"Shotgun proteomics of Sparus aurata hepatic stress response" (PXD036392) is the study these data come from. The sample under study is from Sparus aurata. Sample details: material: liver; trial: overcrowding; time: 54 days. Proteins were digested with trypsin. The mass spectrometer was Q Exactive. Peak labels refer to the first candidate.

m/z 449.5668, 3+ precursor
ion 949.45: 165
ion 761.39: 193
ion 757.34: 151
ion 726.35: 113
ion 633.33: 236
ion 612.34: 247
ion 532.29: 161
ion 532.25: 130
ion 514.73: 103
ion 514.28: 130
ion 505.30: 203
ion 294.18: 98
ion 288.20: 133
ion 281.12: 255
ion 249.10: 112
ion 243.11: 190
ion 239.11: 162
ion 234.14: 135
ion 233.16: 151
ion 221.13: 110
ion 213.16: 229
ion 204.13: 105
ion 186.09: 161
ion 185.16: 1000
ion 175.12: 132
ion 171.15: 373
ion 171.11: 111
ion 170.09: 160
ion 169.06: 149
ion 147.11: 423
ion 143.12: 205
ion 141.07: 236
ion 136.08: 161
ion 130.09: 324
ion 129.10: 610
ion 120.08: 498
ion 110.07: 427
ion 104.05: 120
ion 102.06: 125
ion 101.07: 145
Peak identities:
- y1+ +K, 147.11
- y2+ +F, 294.18
- y4+ +HT, 532.29
- y5+ +T, 633.33
- y6+ +Q, 761.39
- y8+ +GM, 949.45
- y9++ +N, 532.25
- b2+ +IV, 213.16
- y1-H2O+, 129.10
- y1-NH3+, 130.09
- y4-H2O+, 514.28
- a2+, 185.16
- internal VA-CO, 143.12
- internal VA, 171.11
- internal AN, 186.09
- internal TH, 239.11
- internal ANG, 243.11
- imm Q, 101.07
- imm M, 104.05
- imm H, 110.07
- imm F, 120.08
Sequence: IVANGMQTHTFK (prob. 99%)
Modifications: none
Formula: C59H95N17O17S
Intensity explained: 64%
Bond coverage: 8 of 11
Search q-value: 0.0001
Organism: Sparus aurata
Measured neutral mass: 1345.679 Da
Stretches of unproven order: I1-V2, G5-M6, H9-T10